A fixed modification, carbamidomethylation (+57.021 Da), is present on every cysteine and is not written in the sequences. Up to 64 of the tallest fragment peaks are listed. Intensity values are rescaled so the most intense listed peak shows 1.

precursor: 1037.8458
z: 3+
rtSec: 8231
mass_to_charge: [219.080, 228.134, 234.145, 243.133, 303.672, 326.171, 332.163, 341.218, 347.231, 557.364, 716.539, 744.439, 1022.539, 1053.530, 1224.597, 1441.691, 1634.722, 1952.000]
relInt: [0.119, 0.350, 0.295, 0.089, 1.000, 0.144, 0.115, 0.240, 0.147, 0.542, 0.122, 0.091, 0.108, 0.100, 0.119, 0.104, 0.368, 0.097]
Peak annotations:
y2 234.15
y3 347.23
y5 557.36
y10 1224.60
b2 219.08
b3 332.16
PVE internal 326.17
Best candidate: SMIETLTDTPVELGIASEWGYNM(ox)PLLSK
Assignment confidence: tentative

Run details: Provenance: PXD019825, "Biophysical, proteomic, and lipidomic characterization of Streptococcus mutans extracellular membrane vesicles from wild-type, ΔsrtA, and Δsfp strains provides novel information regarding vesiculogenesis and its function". The sample derives from Streptococcus mutans serotype C. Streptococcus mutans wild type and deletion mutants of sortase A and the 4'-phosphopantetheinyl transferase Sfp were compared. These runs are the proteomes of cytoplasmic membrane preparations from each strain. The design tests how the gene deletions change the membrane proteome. The sample: material: cytoplasmic membrane; medium: Terleckyj defined medium; genotype: wild type. Proteins were subjected to digestion with trypsin. Instrument | Q Exactive HF.